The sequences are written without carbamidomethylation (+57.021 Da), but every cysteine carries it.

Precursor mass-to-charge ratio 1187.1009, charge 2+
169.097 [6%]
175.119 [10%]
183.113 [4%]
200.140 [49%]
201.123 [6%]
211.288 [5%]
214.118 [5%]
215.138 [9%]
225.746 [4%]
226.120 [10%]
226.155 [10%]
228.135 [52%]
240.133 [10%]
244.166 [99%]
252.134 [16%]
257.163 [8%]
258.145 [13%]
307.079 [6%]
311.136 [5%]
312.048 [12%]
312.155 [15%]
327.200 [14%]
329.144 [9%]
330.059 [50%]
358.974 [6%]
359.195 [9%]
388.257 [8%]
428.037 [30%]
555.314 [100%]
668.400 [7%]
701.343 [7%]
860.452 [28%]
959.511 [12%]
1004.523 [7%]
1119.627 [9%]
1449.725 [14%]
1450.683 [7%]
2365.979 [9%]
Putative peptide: NIVNDPATVFDDIVTNEQIQK
Certainty: 0.90
Alternative assignments: nothing close
Modifications: none
Elemental formula: C103H165N27O37
Theoretical neutral mass: 2372.1860 Da
Precursor mass error: +0.5 ppm
Matched intensity: 31%
Cleavages seen: 6 of 20
Fragment annotation: [(200.140, "a2"), (228.135, "b2"), (257.163, "y2-H2O"), (258.145, "y2-NH3"), (327.200, "b3"), (329.144, "int VND"), (388.257, "y3"), (860.452, "y7"), (959.511, "y8"), (1449.725, "y12")]

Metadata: Phosphopeptide enrichment by HAMMOC; proteomics LC-MS/MS processed with MaxQuant. Protein cleavage by trypsin.